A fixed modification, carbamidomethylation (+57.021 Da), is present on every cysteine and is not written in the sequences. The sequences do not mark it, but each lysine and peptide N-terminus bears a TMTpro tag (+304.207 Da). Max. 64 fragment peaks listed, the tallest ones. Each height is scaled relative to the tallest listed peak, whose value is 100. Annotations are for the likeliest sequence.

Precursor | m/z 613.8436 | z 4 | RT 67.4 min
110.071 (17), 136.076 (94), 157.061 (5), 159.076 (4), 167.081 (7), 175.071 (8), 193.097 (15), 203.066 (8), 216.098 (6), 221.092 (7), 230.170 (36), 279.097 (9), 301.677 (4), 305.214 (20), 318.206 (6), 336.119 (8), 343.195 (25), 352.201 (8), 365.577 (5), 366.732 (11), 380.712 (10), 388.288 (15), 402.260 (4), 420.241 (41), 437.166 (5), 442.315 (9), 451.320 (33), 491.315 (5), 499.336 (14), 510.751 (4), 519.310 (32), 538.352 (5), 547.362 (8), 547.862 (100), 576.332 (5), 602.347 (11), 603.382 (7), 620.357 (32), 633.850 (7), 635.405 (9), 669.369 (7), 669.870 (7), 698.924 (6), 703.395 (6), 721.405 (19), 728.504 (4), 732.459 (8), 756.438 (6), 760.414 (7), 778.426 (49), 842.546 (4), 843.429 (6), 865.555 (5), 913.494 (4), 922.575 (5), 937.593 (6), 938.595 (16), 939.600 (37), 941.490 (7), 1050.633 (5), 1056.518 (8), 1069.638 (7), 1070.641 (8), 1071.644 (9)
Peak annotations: 547.86 y4++, 136.08 imm Y, 778.43 b5, 420.24 b1, 451.32 y1, 519.31 b2, 620.36 b3, 305.21 whole tag, 721.41 b4, 193.10 internal-GY-CO, 499.34 y3++, 602.35 b3-H2O, 442.32 y2++, 279.10 internal-YD, 336.12 internal-GYD, 175.07 internal-SS, 1056.52 b7, 203.07 internal-DS, 603.38 y5-NH3++, 221.09 internal-GY, 941.49 b6, 760.41 b5-H2O, 703.40 b4-H2O, 698.92 y7++, 756.44 y8++, 216.10 internal-SQ, 491.32 a2, 365.58 y4+++, 437.17 internal-TGYD, 157.06 internal-SS-H2O, 913.49 a6, 159.08 internal-TG
Rank 1: DVTTGYDSSQPNKK (0.99)
Modified residues: only the fixed ones
Formula: C88[13C]21H177N21[15N]6O35
Mass error: +1.1 ppm
Share of listed intensity explained: 65%
Cleavages seen: 11 of 13
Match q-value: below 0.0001
From protein: Glucose 1,6-bisphosphate synthase (PGM2L1, Q6PCE3)
Location: 530-543
Measured neutral mass: 2451.345 Da

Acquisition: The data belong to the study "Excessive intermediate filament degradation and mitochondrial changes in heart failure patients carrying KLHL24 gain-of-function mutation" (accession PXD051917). Species sampled: Homo sapiens. For digestion, trypsin was used. The spectra come from Orbitrap Exploris 480, and fragmentation was by HCD.